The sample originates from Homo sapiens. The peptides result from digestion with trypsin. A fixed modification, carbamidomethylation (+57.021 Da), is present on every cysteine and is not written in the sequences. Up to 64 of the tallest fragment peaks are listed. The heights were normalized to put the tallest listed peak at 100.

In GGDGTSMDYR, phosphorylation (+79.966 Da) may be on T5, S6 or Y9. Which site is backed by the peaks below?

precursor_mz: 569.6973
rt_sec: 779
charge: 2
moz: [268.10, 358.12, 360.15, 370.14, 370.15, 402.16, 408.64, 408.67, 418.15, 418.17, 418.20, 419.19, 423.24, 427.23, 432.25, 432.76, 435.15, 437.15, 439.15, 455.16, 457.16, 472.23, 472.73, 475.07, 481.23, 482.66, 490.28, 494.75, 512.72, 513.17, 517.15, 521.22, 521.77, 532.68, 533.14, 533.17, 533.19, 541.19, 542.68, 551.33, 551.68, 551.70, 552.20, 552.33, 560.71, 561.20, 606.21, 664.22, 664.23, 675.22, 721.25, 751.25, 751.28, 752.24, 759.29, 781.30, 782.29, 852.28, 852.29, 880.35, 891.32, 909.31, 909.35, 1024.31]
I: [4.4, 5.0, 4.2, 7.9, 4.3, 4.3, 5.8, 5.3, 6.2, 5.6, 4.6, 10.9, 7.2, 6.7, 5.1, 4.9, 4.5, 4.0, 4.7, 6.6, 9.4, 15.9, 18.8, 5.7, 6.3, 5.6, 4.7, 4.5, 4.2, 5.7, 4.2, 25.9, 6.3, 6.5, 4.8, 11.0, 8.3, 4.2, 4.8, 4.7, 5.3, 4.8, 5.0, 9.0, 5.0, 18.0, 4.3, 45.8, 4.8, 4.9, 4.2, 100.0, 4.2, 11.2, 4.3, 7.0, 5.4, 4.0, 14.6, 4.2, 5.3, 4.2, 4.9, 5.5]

The modified site is Y9, giving GGDGTSMDY[Phospho]R. Putting the modification on Y9 matches y2 at 418.15, y3 at 533.17 and y4 at 664.22; putting it on S6 does not. Localization to Y9 is in line with y3 at 533.17, y4 at 664.22 and y5 at 751.25; localization to T5 is not.

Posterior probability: 99%
Fragment assignments: b5-H2O (370.14); y2 (418.15); int. TSMD (435.15); y7 2+ (455.16); b6-H2O (457.16); y9-NH3 2+ (532.68); y3 (533.17); y9 2+ (541.19); b7 (606.21); y4 (664.22); b8 (721.25); y5 (751.25); y6 (852.29); y7-H2O (891.32); y7 (909.31)